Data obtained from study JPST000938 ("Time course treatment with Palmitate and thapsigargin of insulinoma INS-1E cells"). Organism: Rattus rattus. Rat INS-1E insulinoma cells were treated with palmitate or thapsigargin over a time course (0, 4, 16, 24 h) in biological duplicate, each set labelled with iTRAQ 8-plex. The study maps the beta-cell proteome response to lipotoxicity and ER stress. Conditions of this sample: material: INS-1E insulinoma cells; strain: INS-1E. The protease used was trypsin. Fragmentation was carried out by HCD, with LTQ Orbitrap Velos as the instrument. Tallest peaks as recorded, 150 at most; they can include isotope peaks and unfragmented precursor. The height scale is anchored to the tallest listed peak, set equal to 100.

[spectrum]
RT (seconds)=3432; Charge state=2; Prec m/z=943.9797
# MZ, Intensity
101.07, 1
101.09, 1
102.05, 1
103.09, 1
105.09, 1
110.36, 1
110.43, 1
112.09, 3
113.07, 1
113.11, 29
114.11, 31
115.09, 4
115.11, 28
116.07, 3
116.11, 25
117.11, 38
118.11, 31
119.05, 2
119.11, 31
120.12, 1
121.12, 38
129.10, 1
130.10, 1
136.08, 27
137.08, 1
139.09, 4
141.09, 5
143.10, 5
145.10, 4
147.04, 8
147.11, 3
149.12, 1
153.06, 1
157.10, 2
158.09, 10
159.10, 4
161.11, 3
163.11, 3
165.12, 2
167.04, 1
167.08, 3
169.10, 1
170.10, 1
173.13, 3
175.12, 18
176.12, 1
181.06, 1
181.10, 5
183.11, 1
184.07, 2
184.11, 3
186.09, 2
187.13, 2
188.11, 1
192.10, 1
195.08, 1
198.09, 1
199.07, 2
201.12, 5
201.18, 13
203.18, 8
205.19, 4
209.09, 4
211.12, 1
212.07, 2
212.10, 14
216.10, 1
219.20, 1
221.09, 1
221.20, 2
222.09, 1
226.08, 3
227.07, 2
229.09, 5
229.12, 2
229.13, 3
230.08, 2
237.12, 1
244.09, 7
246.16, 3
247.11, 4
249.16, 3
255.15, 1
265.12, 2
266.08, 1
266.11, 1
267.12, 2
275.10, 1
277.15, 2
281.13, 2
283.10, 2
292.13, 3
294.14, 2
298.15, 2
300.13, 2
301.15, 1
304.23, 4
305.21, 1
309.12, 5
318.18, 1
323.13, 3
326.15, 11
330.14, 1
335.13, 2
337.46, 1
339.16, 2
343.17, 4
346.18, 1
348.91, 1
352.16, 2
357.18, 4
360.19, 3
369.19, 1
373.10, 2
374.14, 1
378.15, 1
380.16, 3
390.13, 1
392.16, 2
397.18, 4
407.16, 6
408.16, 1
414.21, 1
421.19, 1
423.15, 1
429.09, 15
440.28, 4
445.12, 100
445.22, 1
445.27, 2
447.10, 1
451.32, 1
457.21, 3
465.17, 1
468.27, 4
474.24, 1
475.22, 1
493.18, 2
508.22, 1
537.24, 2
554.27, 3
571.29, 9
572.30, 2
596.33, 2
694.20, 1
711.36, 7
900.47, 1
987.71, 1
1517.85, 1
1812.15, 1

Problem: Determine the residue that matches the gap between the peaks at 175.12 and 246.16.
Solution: The gap is 71.04, which matches alanine (A), residue mass 71.04.

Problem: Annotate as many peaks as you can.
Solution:
m/z 175.12: y1 +R
m/z 246.16: y2 +A
m/z 360.19: y3 +N
m/z 474.24: y4 +N
m/z 571.29: y5 +P
m/z 900.47: y8 +TVE
m/z 468.27: b1 +(+304.21)-Y
m/z 596.33: b2 +Q
m/z 711.36: b3 +D
m/z 158.09: y1-NH3
m/z 229.13: y2-NH3
m/z 343.17: y3-NH3
m/z 457.21: y4-NH3
m/z 554.27: y5-NH3
m/z 440.28: a1
m/z 300.13: internal NNA
m/z 326.15: internal PNN
m/z 357.18: internal QDL
m/z 397.18: internal PNNA
m/z 101.07: imm Q
m/z 102.05: imm E
m/z 112.09: imm R-NH3
m/z 136.08: imm Y
m/z 305.21: cleaved tag
m/z 113.11: reporter
m/z 114.11: reporter
m/z 115.11: reporter
m/z 116.11: reporter
m/z 117.11: reporter
m/z 118.11: reporter
m/z 119.11: reporter
m/z 120.12: reporter
m/z 121.12: reporter
m/z 137.08: imm Y iso1
m/z 176.12: y1 iso1
m/z 572.30: y5 iso1

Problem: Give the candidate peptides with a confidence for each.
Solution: (+304.21)-YQDLYTVEPNNAR - very high